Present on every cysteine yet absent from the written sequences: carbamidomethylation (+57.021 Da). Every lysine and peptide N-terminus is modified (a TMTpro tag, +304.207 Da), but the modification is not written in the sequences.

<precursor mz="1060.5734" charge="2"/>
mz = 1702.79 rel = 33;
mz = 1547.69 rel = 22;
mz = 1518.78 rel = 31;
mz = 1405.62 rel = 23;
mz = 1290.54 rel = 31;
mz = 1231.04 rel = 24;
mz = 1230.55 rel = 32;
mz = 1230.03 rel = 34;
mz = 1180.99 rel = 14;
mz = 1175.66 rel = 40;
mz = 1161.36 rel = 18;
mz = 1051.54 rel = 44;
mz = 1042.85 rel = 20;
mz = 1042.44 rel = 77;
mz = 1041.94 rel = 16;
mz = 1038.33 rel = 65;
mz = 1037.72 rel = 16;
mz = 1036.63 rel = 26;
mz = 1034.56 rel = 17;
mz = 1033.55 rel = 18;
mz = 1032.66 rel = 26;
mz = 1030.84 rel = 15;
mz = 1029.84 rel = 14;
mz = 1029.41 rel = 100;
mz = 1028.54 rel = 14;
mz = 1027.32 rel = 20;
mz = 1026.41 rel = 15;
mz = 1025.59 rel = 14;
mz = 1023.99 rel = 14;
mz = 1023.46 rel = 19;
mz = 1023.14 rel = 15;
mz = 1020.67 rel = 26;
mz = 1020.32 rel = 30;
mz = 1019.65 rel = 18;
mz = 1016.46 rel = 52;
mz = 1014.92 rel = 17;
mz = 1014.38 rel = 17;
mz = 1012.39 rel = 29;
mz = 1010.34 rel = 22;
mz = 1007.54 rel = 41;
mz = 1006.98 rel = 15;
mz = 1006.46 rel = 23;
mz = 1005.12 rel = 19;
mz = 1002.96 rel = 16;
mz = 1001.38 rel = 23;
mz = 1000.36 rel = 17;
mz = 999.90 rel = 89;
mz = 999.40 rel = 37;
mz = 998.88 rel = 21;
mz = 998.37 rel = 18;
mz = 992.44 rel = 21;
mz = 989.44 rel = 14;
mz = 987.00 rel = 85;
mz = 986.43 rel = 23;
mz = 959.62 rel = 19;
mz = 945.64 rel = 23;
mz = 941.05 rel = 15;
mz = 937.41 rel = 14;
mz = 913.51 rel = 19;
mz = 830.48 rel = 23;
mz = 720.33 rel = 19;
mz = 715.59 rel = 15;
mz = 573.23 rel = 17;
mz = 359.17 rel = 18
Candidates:
  IAILDETDSGLDVDALR (0.99)
Chemical formula: C85[13C]7H155N21[15N]2O33; Monoisotopic mass: 2119.1333 Da; Precursor error: -0.5 ppm; Backbone bonds with an ion: 8 of 16; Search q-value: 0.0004; Residues whose order the peaks leave open: A2-I3, T7-D8, S9-D12, V13-D14, A15-R17
Labelled peaks:
359.17 y3
573.23 y5
945.64 y9
1161.36 y11
1290.54 y12
1405.62 y13
1518.78 y14
1702.79 y16
715.59 b4
830.48 b5
959.62 b6
1175.66 b8
1547.69 b12
1032.66 a7
1051.54 prec-H2O 2+

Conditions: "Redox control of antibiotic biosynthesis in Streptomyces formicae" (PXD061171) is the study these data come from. Taxon: Streptomyces formicae. Sample details: material: whole-cell biomass; medium: SFM agar; time: 5 days growth. Enzymatic digestion was performed using trypsin. The spectra come from Orbitrap Eclipse, and fragmentation was by CID. Expect fragment mass errors of up to 0.5 m/z.